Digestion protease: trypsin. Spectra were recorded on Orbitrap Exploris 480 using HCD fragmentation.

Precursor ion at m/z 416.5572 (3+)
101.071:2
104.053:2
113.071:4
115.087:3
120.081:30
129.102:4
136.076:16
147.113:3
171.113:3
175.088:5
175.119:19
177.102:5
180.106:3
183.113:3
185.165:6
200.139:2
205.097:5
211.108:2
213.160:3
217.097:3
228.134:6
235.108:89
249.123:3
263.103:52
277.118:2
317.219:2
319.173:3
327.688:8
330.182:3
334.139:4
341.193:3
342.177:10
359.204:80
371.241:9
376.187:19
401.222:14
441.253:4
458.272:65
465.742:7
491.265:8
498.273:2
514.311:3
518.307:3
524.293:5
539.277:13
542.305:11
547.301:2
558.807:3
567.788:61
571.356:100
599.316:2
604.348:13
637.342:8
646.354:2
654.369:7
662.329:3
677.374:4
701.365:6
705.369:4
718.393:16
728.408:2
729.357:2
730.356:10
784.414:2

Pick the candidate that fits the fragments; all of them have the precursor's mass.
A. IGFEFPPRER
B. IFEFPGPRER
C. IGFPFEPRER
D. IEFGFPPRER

Answer: A

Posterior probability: 99%
Fragment annotation: 120.081: F immonium, 171.113: b2, 175.119: y1, 319.173: y5-NH3(2+), 327.688: y5(2+), 334.139: internal-GFE, 401.222: y6(2+), 465.742: y7(2+), 539.277: y8(2+), 567.788: y9(2+), 637.342: y5-NH3, 654.369: y5, 784.414: y6-NH3
Probable second peptide in the scan: DFLVPSR (2+, m/z 417.23): 263.103: b2, 359.204: y3, 376.187: b3, 458.272: y4, 571.356: y5